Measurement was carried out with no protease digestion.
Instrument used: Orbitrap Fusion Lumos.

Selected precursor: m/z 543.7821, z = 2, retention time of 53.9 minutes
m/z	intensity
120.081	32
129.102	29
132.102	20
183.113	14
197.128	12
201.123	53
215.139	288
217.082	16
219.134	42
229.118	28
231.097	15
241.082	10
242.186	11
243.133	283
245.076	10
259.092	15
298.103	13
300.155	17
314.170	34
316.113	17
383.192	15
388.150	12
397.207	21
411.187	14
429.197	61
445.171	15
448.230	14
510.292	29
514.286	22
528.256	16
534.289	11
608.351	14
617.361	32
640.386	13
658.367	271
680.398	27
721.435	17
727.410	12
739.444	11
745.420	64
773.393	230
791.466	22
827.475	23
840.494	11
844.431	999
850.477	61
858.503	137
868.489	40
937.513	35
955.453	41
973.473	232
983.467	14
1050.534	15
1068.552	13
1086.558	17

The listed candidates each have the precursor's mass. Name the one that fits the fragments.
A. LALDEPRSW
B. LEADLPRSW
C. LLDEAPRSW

Answer B: LEADLPRSW.

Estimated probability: 0.99
Annotated peaks: 215.139: a2+; 243.133: b2+; 298.103: int. EAD-H2O; 300.155: int. ADL; 314.170: b3+; 316.113: int. EAD; 397.207: int. ADLP; 411.187: b4-H2O+; 429.197: b4+; 448.230: y3+; 528.256: y4-NH3+; 658.367: y5+; 773.393: y6+; 844.431: y7+; 955.453: y8-H2O+; 973.473: y8+; 1086.558: p+
Further peaks fit a co-eluting peptide: EVLQRIESL/2 at m/z 543.81, with 132.102: y1+; 219.134: y2+; 229.118: b2+; 617.361: y5+; 739.444: b6+; 745.420: y6+; 858.503: y7+; 868.489: b7+